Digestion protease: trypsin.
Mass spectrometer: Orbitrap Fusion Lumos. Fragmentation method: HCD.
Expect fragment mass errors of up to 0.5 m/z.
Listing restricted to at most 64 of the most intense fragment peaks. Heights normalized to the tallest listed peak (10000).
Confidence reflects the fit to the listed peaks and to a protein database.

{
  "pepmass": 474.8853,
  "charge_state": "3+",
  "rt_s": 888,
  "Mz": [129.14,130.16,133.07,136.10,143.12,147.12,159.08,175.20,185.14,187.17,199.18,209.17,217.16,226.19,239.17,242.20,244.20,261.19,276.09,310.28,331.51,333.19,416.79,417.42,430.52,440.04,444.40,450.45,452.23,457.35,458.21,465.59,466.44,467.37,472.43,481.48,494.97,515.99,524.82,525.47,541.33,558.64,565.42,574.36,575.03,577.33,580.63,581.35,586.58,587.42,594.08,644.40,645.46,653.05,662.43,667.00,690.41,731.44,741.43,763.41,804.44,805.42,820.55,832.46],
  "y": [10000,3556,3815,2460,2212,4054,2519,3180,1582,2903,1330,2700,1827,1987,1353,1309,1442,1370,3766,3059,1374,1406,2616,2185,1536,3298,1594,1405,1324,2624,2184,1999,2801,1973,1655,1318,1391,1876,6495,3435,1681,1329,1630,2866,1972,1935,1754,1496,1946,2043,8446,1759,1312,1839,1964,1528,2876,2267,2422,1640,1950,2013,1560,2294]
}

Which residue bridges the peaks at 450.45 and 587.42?
Taking the difference yields 136.97, in agreement with histidine (H), residue mass 137.06.

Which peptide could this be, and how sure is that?
#1 DC(+57.02)VSETSGHFKR - confident

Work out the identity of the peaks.
175.20: y1, 276.09: b2, 416.79: y7²⁺, 450.45: y3, 481.48: y8²⁺, 524.82: y9²⁺, 574.36: y10²⁺, 587.42: y4, 644.40: y5, 731.44: y6, 832.46: y7

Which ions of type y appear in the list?
y1, y3, y4, y5, y6, y7, y8, y9 and y10.

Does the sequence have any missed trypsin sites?
1, C-terminal to K11.